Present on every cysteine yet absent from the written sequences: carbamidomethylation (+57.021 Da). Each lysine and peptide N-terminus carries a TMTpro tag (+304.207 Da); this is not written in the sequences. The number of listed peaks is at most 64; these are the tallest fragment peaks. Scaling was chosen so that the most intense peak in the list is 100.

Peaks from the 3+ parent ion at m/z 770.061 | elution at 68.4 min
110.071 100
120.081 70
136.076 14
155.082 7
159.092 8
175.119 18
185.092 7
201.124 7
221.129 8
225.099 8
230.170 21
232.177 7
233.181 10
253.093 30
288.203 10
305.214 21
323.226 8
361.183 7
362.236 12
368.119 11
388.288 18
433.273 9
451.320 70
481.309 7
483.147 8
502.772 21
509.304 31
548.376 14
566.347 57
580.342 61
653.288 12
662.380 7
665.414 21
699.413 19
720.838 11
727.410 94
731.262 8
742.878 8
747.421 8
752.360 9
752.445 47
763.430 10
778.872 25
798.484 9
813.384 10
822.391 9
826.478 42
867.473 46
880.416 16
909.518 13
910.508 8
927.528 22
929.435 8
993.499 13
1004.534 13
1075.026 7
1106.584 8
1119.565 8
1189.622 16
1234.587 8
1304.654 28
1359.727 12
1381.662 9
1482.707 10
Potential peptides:
1) GFAFVTFDDHDSVDK - 99%
Modifications: only the fixed ones | Monoisotopic mass: 2307.1669 Da | Intensity explained: 76% | Backbone bonds with an ion: 14 of 14 | Order not fixed by the main ion series: none
Interpreted peaks:
110.071 100 imm. H
120.081 70 imm. F
136.076 14 n/a
155.082 7 n/a
159.092 8 n/a
175.119 18 n/a
185.092 7 n/a
201.124 7 int. VT
221.129 8 n/a
225.099 8 int. DH-CO
230.170 21 n/a
232.177 7 n/a
233.181 10 n/a
253.093 30 int. DH
288.203 10 n/a
305.214 21 tag ion
323.226 8 n/a
361.183 7 n/a
362.236 12 b1
368.119 11 int. DDH
388.288 18 n/a
433.273 9 n/a
451.320 70 y1
481.309 7 a2
483.147 8 int. DDHD
502.772 21 y6²⁺
509.304 31 b2
548.376 14 n/a
566.347 57 y2
580.342 61 b3
653.288 12 n/a
662.380 7 n/a
665.414 21 y3
699.413 19 a4
720.838 11 n/a
727.410 94 b4
731.262 8 n/a
742.878 8 n/a
747.421 8 n/a
752.360 9 n/a
752.445 47 y4
763.430 10 n/a
778.872 25 b11²⁺
798.484 9 a5
813.384 10 b12-H2O²⁺
822.391 9 b12²⁺
826.478 42 b5
867.473 46 y5
880.416 16 n/a
909.518 13 b6-H2O
910.508 8 n/a
927.528 22 b6
929.435 8 b14²⁺
993.499 13 n/a
1004.534 13 y6
1075.026 7 n/a
1106.584 8 n/a
1119.565 8 y7
1189.622 16 b8
1234.587 8 y8
1304.654 28 b9
1359.727 12 n/a
1381.662 9 y9
1482.707 10 y10

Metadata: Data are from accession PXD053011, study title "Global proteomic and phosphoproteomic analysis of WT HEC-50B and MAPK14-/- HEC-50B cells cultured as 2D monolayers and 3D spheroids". The sample material stems from Homo sapiens. The study asks how 3D spheroid culture, which mimics malignant peritoneal effusion, changes the proteome and phosphoproteome of high grade endometrial carcinoma cells, and whether the kinase MAPK14 (p38a) is needed for these changes. Wild type and MAPK14 knockout HEC-50B cells were grown as 2D monolayers or 3D spheroids for 12 days in biological triplicate, then TMTpro 16plex labelled and pooled. These runs are the phosphopeptide-enriched fractions of the pooled plex. Conditions of this sample: strain: HEC-50B; material: cells; time: 12 days culture; extract: phosphopeptides (Fe-NTA enrichment); mixed conditions: wild type and MAPK14 knockout, 2D monolayer and 3D spheroid; fraction: 2. The proteins had been digested by trypsin. Instrument: Orbitrap Exploris 480; fragmentation: HCD.